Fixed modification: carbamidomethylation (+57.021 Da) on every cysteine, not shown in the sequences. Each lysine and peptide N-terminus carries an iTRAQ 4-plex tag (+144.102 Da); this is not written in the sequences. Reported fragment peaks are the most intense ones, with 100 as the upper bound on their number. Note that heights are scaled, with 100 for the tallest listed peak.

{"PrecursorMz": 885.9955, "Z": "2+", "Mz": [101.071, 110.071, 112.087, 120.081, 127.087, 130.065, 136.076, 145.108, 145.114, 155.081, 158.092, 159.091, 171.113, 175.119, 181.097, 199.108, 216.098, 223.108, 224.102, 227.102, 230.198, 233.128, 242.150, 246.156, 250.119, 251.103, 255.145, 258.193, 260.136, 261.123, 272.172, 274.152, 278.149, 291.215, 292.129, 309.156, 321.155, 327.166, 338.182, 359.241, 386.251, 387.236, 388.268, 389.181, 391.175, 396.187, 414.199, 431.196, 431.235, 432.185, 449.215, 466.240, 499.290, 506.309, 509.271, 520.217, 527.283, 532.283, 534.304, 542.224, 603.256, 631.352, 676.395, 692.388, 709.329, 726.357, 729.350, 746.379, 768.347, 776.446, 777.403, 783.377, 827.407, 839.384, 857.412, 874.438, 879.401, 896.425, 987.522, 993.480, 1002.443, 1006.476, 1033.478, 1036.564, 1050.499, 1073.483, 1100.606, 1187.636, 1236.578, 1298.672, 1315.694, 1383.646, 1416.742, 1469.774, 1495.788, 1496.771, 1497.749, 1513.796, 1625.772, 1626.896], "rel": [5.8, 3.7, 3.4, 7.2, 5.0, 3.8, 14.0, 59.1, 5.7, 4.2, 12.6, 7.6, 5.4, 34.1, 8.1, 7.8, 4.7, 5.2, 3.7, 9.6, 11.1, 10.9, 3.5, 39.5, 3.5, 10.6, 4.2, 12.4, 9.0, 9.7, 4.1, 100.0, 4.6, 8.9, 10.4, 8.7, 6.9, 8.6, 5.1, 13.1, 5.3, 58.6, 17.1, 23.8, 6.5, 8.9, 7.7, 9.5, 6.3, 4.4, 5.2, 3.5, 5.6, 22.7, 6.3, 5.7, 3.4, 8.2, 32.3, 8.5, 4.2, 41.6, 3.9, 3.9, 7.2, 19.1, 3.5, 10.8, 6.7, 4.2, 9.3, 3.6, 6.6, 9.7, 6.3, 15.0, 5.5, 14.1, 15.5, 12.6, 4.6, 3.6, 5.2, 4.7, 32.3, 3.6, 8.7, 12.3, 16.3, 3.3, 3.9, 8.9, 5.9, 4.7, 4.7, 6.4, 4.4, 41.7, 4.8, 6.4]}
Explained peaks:
101.071 imm(Q)
112.087 imm(R-17)
145.108 whole tag
158.092 y_1-17
175.119 y_1
230.198 a_1
246.156 y_2
258.193 b_1
309.156 internal PTQ-18
327.166 internal PTQ
414.199 internal PTQS
431.235 y_4
527.283 internal PTQSL
532.283 y_5
631.352 y_6
729.350 y_7-17
746.379 y_7
857.412 y_8-17
874.438 y_8
987.522 y_9
1100.606 y_10
1187.636 y_11
1298.672 y_12-17
1315.694 y_12
1416.742 y_13
1495.788 y_14-18
1496.771 y_14-17
1513.796 y_14
Ranking:
  IPTQSLLQDVTGQAR (prob. 99%)
Formula: C73[13C]3H131N22[15N]O25
Theoretical neutral mass: 1769.9757 Da
Precursor mass error: +0.4 ppm
Intensity explained: 35%
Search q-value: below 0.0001
Taxon: Mus musculus

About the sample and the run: The sample comes from Mus musculus. Sample details: material: sperm; itraq mix: Cmtm4 knockout and wild type. Enzyme: trypsin. The peptides were measured on Q Exactive.